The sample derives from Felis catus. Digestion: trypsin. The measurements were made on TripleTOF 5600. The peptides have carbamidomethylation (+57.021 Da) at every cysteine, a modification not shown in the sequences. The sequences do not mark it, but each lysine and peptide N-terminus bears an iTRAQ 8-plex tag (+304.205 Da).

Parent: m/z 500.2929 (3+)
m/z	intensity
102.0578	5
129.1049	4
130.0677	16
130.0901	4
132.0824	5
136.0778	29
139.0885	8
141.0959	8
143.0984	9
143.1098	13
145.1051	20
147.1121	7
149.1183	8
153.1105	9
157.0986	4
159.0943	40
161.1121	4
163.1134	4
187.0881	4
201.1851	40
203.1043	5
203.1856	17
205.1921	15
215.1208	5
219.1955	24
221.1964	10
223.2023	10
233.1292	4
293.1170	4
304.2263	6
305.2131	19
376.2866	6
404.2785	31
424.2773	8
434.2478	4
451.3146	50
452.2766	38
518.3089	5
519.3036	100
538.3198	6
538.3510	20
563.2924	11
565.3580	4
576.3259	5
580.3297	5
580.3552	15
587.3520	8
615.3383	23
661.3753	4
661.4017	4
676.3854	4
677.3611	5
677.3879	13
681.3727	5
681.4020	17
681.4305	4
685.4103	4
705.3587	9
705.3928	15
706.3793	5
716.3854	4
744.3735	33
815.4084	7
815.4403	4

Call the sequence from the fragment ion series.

From precursor m/z 500.2929 and charge 3+, the neutral mass comes to 1497.857 Da.

Take water plus a proton (19.018) as the start and read the y series from the C-terminus:
y1 451.3146: +432.2968 = K(+304.21)
y2 580.3552: +129.0406 = E
y3 681.4020: +101.0468 = T
How far from the last y ion to MH+? 817.46 = a gap, not read here

b series, read from the N-terminus, beginning at a proton (1.007):
b1 404.2785: +403.2712 = V with the terminal +304.21
b2 519.3036: +115.0251 = D

Across the two ladders, b 519.3036 to the complement of y 681.4020: 299.17 = a gap consistent with L/I + W

The steps fix VD[299.17 Da]TEK, where a mass stands for residues that they leave open.

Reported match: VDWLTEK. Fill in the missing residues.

Gap 299.17 -> WL (299.163)
Total: 1497.865 Da calculated, 1497.857 Da from the precursor.

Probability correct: 99%
Peaks accounted for:
376.2866 a(1)
404.2785 b(1)
451.3146 y(1)
519.3036 b(2)
580.3552 y(2)
677.3879 a(3)
681.4020 y(3)